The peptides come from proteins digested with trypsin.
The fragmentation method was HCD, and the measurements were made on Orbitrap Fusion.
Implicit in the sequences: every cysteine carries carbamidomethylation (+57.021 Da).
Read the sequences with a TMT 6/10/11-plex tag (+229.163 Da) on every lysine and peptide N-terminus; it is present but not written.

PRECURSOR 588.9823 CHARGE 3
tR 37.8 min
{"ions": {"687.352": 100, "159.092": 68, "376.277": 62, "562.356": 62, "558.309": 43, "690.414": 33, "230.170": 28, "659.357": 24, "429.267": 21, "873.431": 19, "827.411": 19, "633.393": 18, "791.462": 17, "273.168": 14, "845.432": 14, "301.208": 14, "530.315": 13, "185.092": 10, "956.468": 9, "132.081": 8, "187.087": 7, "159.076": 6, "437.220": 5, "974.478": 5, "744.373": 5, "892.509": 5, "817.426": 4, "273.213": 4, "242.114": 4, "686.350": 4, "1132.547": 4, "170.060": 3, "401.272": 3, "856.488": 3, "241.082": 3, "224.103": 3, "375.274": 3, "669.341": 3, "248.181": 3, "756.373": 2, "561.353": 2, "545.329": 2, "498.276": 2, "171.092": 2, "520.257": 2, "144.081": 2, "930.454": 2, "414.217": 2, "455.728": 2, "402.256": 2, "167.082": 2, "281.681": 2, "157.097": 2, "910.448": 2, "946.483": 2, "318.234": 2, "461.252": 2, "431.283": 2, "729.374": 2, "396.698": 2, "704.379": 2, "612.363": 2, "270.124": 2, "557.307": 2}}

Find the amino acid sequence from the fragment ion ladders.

Converting the precursor at m/z 588.9823 (3+) to neutral mass gives 1763.925 Da.

Series: y; read from: C-terminus; start: water plus a proton (19.018):
y1 376.277: +357.259 = K(+229.16)
y2 562.356: +186.079 = W
y3 633.393: +71.037 = A
y4 690.414: +57.021 = G
y5 791.462: +101.048 = T
y6 892.509: +101.047 = T
From the final y ion to the whole peptide (MH+): 872.42 = an open gap

b ions in order from the N-terminus, measured from a proton (1.007):
b1 301.208: +300.201 = A with the terminal +229.16
b2 429.267: +128.059 = Q
b3 558.309: +129.042 = E
b4 687.352: +129.043 = E
b5 873.431: +186.079 = W
b6 974.478: +101.047 = T
b8 1132.547: +158.069 = possibly A + S, or G + T (order not shown)
From: last b ion; to: whole peptide (MH+ - H2O); difference: 614.37 = an open gap

The matched sequence, AQEEWTTGAWK, has a theoretical mass of 1763.925 Da.

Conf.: confident
Annotation:
376.277  y_1
562.356  y_2
281.681  y_2^2
633.393  y_3
690.414  y_4
791.462  y_5
892.509  y_6
301.208  b_1
429.267  b_2
558.309  b_3
687.352  b_4
873.431  b_5
974.478  b_6
1132.547  b_8
545.329  y_2-NH3
273.168  y_2-NH3^2
669.341  b_4-H2O
956.468  b_6-H2O
273.213  a_1
401.272  a_2
530.315  a_3
659.357  a_4
845.432  a_5
946.483  a_6
159.076  int(TG)
159.092  immonium W
230.170  whole tag